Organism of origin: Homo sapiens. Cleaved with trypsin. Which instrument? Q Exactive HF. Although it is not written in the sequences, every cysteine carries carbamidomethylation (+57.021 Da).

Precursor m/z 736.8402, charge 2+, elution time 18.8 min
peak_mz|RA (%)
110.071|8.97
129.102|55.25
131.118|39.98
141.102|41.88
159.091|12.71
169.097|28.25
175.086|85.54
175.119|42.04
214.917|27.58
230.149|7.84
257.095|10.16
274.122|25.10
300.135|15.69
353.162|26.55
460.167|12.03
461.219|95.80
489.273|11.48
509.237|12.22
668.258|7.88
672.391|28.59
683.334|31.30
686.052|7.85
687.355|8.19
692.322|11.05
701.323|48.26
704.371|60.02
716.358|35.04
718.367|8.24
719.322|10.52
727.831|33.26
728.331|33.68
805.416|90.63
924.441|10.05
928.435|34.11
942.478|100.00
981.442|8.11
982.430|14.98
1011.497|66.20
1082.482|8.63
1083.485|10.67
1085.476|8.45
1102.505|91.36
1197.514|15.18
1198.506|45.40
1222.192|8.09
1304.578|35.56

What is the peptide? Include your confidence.
APW[+15.9949]CHTTNSQVR (highly likely)

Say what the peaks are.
{"942.48": "y8", "1102.51": "y9", "805.42": "y7", "704.37": "y6", "701.32": "y11^2", "175.12": "y1", "141.10": "a2", "1304.58": "y10", "728.33": "p-17^2", "727.83": "p-18^2", "169.10": "b2", "353.16": "b3-18", "300.14": "internal PW[+15.9949]", "159.09": "Imm-W", "460.17": "internal PW[+15.9949]C", "489.27": "y4", "692.32": "y11-18^2", "110.07": "Imm-H", "1085.48": "y9-17", "668.26": "b5"}

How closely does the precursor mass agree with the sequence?
The calculated m/z comes out at 736.8386, for an error of +2.2 ppm.

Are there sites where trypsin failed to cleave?
None present.